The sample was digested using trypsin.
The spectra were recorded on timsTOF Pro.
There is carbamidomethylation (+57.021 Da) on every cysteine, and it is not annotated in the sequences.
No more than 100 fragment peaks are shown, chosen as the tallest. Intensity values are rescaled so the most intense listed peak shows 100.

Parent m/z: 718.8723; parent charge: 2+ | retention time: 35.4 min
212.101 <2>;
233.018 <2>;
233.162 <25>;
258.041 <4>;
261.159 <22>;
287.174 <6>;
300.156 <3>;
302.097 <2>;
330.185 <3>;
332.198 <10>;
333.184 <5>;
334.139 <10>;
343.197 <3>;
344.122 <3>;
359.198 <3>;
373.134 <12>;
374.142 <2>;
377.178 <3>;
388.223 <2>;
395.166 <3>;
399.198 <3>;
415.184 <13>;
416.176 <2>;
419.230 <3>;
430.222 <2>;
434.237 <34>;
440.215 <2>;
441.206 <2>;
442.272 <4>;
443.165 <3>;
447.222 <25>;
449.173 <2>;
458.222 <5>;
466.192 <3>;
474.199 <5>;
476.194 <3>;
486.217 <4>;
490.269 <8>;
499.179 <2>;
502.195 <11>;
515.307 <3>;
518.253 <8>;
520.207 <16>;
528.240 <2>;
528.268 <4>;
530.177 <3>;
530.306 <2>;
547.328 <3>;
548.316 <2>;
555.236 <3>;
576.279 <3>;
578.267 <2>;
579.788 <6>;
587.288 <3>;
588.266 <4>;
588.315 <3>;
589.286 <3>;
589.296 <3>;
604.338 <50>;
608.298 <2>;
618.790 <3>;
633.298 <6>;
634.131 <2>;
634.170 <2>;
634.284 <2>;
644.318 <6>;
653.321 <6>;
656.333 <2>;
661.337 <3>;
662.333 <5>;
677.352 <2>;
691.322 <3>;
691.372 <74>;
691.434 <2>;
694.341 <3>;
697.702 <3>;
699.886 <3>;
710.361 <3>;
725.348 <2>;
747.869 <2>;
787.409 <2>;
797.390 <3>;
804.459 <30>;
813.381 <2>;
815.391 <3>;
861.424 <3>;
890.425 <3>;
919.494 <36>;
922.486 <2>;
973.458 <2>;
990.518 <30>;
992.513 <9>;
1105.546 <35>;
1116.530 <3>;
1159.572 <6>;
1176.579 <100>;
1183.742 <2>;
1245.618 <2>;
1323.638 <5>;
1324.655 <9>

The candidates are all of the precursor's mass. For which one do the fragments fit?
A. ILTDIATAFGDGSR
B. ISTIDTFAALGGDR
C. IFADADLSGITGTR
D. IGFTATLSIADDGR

Choice C, IFADADLSGITGTR. In terms of matched b and y ions, the counts are 3 for A, 3 for B, 18 for C and 4 for D.

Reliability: 0.99
Fragment matches: a2 = 233.162, b2 = 261.159, ADL internal = 300.156, DAD internal = 302.097, b3 = 332.198, y3 = 333.184, FAD internal = 334.139, ADAD internal = 373.134, DADL internal = 415.184, a4 = 419.230, y4 = 434.237, b4 = 447.222, b5 = 518.253, y5 = 547.328, y12-H2O++ = 579.788, y6 = 604.338, b6 = 633.298, y13-H2O++ = 653.321, y13++ = 662.333, y7 = 691.372, prec-NH3++ = 710.361, y8 = 804.459, b8-H2O = 815.391, b9 = 890.425, y9 = 919.494, y10 = 990.518, y11 = 1105.546, y12-NH3 = 1159.572, y12 = 1176.579, y13 = 1323.638